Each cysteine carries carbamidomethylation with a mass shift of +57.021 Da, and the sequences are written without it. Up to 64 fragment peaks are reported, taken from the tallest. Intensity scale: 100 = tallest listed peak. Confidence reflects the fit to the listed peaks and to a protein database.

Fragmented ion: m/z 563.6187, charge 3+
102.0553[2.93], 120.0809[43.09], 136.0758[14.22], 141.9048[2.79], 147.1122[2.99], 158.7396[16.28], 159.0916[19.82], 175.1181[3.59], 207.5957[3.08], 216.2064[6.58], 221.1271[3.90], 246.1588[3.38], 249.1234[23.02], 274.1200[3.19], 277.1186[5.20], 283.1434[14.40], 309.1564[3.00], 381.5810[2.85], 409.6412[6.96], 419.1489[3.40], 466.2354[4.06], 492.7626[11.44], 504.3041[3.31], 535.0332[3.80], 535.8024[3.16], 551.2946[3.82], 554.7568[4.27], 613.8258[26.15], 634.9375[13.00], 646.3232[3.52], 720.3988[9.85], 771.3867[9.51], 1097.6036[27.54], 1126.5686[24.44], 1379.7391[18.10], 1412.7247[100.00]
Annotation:
175.12,y1 +R
492.76,y8^2
1097.60,y9 +L
613.83,y10^2 +E
1412.72,y11 +W
771.39,y12^2 +E
277.12,b2 +FE
249.12,a2
102.06,immonium E
120.08,immonium F
159.09,immonium W
Possible sequences:
1) FEWELPLDEAQRR, probability 0.99
Mods: none | Theoretical neutral mass: 1687.8318 Da | Bond coverage: 6 of 12 | Source protein: Extended synaptotagmin-1 (ESYT1, Q9BSJ8) | Location: 1041-1053 | Protein's organism: Homo sapiens | Order taken from the database: P6-R12

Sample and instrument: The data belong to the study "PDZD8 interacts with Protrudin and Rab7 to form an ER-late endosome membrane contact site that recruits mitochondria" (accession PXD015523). Sample source (organism): Homo sapiens. Sample conditions: strain: HCT116; material: cells; treatment: DSP crosslinking; extract: immunoprecipitation, on-bead tryptic digest. The digest was prepared with trypsin. What were the spectra measured on? Q Exactive Plus. The software merged each recognised isotope cluster into one peak at charge 1.